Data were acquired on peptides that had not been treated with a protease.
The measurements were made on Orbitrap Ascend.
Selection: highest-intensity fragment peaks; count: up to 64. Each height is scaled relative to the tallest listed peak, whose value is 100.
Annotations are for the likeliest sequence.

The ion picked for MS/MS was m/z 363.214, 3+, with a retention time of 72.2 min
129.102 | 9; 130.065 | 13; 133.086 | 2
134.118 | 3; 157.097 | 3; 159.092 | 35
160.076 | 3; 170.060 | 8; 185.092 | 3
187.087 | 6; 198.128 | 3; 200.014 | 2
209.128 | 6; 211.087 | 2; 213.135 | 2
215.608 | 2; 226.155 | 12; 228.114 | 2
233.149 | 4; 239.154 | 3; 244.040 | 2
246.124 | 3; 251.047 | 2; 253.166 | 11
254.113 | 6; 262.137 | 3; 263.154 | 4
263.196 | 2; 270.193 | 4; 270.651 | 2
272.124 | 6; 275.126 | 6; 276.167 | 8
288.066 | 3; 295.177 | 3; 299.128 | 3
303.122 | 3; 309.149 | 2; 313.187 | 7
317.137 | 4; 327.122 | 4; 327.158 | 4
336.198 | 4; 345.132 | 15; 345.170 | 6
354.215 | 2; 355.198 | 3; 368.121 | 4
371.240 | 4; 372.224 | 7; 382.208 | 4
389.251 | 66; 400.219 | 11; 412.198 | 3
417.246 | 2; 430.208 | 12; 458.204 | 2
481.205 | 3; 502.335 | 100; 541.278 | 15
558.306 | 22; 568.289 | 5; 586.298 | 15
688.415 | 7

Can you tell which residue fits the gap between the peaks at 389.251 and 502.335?
A gap of 113.084 fits leucine or isoleucine (L/I), residue mass 113.084.

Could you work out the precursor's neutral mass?
Subtract 1.00728 from the m/z and multiply the result by 3: 1086.620 Da.

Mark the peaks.
157.097,b3^2
159.092,imm(W)
185.092,internal PS
209.128,b2-17
226.155,b2
233.149,y2
254.113,internal PSS-18
270.193,internal LR
272.124,internal PSS
295.177,b3-18
313.187,b3
336.198,y5-17^2
371.240,y3-18
372.224,y3-17
382.208,b4-18
389.251,y3
400.219,b4
458.204,internal PSSW
502.335,y4
558.306,a5
568.289,b5-18
586.298,b5
688.415,y5

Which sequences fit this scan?
1. KPSSWLRTL - near certain

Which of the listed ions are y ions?
y2, y3, y4 and y5.

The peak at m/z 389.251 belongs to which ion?
That's y3 at m/z 389.251, in other words the last 3 residues (RTL), charge 1+.

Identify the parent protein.
Ski oncogene (SKI, P12755), residues 351 to 359.